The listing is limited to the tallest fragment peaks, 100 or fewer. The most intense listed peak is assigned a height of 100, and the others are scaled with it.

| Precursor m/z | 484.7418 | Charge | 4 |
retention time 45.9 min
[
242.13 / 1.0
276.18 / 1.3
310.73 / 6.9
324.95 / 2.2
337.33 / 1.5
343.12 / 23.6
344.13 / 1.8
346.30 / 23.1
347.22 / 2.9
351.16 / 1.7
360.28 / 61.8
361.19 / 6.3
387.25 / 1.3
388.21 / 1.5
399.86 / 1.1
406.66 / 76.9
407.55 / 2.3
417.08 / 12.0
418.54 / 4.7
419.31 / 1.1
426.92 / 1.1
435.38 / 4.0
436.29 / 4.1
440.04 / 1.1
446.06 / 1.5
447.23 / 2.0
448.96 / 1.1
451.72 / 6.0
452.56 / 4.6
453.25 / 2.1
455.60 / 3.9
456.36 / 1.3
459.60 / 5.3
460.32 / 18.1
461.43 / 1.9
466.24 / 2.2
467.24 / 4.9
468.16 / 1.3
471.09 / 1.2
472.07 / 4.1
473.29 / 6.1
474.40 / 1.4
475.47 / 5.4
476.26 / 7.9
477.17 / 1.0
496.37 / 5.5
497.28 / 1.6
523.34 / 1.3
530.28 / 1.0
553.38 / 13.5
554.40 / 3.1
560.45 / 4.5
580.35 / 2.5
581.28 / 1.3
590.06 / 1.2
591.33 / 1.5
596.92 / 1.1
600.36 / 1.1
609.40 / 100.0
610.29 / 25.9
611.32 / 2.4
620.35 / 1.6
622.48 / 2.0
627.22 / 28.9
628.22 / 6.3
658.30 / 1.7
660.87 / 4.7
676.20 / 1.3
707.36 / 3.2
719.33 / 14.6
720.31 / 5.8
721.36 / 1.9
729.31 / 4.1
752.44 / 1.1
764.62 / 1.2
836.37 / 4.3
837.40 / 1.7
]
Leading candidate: APKPEPVPEPKEPS[Phospho]PEK (0.99)
Elemental formula: C84H135N20O30P
Theoretical neutral mass: 1934.9391 Da
Protein: Serine/arginine repetitive matrix protein 1 (Srrm1, Q52KI8)
Taxon: Mus musculus
Stretches of unproven order: A1-E5, P6-V7, P8-E9, P10-K17
Ion assignments: 496.37 -> y8^2+, 609.40 -> y10^2+, 406.66 -> y10^3+, 707.36 -> y12^2+, 719.33 -> b7, 360.28 -> b7^2+, 473.29 -> b9^2+, 560.45 -> y10-H3PO4^2+, 460.32 -> parent-H3PO4^4+, 720.31 -> b7 iso1

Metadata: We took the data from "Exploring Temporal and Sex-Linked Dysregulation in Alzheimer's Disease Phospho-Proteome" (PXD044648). organism=Mus musculus. The sample: material: hippocampus; time: 9 months of age; extract: TiO2-enriched phosphopeptides. The peptides result from digestion with trypsin. Acquisition: CID on LTQ Orbitrap Elite. MS2 resolution: low (0.5 m/z tolerance).